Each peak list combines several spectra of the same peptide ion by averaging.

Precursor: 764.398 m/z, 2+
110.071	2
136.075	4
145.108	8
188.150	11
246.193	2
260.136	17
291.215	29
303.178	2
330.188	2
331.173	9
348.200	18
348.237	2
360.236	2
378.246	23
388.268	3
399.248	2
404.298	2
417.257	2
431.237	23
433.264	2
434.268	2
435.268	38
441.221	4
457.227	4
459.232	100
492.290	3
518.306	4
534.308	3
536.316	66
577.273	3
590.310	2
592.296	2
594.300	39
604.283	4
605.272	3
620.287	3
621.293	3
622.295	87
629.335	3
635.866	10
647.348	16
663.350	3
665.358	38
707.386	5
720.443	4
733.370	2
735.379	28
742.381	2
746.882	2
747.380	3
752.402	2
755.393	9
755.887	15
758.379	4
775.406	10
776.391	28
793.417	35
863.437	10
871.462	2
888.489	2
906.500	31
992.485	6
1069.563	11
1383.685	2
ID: [iTRAQ4plex]-DAQYIQETGSK[iTRAQ4plex], 99%
Mods: an iTRAQ 4-plex tag on the N-terminus and an iTRAQ 4-plex tag on K11
Formula: C60[13C]6H106N16[15N]2O23
Theoretical neutral mass: 1526.7820 Da
Matched intensity: 87%
Source protein: Protein SEY1 homolog (SEY1, Q8ILT5)
Position in protein: 833-843
Order not shown by the fragments: none
Interpreted peaks: 291.215 y1; 378.246 y2; 435.268 y3; 536.316 y4; 665.358 y5; 793.417 y6; 906.500 y7; 1069.563 y8; 260.136 b1; 331.173 b2; 459.232 b3; 622.295 b4; 735.379 b5; 863.437 b6; 992.485 b7; 360.236 y2-H2O; 417.257 y3-H2O; 518.306 y4-H2O; 647.348 y5-H2O; 775.406 y6-H2O; 776.391 y6-NH3; 888.489 y7-H2O; 590.310 y9-H2O^2+; 441.221 b3-H2O; 604.283 b4-H2O; 605.272 b4-NH3; 303.178 a2; 431.237 a3; 594.300 a4; 707.386 a5; 755.393 prec-H2O^2+; 755.887 prec-NH3^2+; 136.075 immonium Y; 145.108 tag ion

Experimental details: The origin of the sample is Plasmodium falciparum. Note that fragmentation was by HCD.